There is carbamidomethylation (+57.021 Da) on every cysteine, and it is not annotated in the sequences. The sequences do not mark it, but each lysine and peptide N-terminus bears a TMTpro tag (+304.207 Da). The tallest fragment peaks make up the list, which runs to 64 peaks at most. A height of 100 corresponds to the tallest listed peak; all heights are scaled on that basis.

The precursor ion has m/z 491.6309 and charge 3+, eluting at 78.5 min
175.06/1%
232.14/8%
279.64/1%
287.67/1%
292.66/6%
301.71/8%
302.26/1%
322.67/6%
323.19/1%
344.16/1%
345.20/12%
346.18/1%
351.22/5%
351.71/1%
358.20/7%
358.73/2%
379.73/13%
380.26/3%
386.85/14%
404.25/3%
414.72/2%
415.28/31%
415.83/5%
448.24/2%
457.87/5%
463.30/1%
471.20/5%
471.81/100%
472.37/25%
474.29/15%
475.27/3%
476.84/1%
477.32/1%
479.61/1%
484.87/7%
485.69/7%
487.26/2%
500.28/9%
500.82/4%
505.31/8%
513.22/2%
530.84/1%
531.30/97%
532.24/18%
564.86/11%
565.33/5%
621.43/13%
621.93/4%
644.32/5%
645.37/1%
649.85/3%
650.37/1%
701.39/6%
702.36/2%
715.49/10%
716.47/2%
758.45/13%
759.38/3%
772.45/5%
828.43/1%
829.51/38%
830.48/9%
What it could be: {"VTPLGGLGEIGR": "99%"}
Elemental formula: C59[13C]7H114N16[15N]2O19 | Calculated monoisotopic mass: 1471.8683 Da | Explained intensity: 83% | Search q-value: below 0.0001 | Species: Streptomyces formicae | Measured neutral mass: 1471.871 Da | Order not shown by the fragments: none
Assignments: 471.81 [b7^2], 531.30 [y5], 829.51 [b6], 415.28 [b6^2], 532.24 [y5 iso1], 474.29 [y4], 386.85 [b5^2], 621.43 [b10^2], 379.73 [y8^2], 758.45 [y8], 345.20 [y3], 564.86 [b9^2], 715.49 [b4], 830.48 [b6 iso1], 500.28 [b8^2], 301.71 [b3^2], 232.14 [y2], 505.31 [b2], 484.87 [y10^2], 701.39 [y7], 322.67 [y6^2], 351.22 [y7^2], 644.32 [y6], 772.45 [b5], 759.38 [y8 iso1], 649.85 [b11^2], 404.25 [b1], 475.27 [y4 iso1], 716.47 [b4 iso1], 513.22 [y5-H2O], 487.26 [b2-H2O], 702.36 [y7 iso1], 645.37 [y6 iso1]

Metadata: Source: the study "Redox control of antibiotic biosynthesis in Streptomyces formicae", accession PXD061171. The biological source of the sample is Streptomyces formicae. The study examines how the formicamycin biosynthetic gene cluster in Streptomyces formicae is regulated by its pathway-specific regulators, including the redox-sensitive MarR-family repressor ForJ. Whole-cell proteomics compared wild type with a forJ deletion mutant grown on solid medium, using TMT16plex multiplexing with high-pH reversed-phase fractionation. Digestion enzyme: trypsin. MS instrument: Orbitrap Eclipse | fragmentation: CID. Fragment masses are of low resolution, good to about 0.5 m/z.